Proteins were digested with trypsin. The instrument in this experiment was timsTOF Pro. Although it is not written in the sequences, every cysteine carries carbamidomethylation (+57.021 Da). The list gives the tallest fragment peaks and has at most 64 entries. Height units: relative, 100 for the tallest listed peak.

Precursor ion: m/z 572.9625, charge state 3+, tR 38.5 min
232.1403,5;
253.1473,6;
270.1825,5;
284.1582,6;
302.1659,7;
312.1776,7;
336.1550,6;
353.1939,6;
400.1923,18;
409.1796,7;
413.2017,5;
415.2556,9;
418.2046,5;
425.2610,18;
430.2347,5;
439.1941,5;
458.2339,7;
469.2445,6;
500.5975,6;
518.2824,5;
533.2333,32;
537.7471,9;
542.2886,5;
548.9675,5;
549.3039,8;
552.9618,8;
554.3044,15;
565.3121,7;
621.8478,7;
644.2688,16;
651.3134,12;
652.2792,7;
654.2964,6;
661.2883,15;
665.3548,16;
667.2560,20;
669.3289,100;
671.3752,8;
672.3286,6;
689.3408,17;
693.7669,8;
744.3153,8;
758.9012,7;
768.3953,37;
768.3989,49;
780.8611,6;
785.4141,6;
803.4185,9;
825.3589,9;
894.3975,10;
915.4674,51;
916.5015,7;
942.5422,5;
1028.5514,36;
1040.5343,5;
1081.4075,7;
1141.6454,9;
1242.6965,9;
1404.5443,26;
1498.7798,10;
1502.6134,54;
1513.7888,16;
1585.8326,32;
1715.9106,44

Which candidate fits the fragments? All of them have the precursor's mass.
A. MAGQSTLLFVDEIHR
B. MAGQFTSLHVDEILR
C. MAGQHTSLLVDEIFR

A. Matches (b and y ions) = 13 for A, 2 for B and 2 for C.

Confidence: very high, 99%
Peak identities: 312.1776 y2, 415.2556 internal STLL, 425.2610 y3, 458.2339 y7(2+), 554.3044 y4, 621.8478 y10(2+), 651.3134 y5-H2O, 665.3548 y11(2+), 669.3289 y5, 768.3989 y6, 915.4674 y7, 1028.5514 y8, 1141.6454 y9, 1242.6965 y10, 1585.8326 y14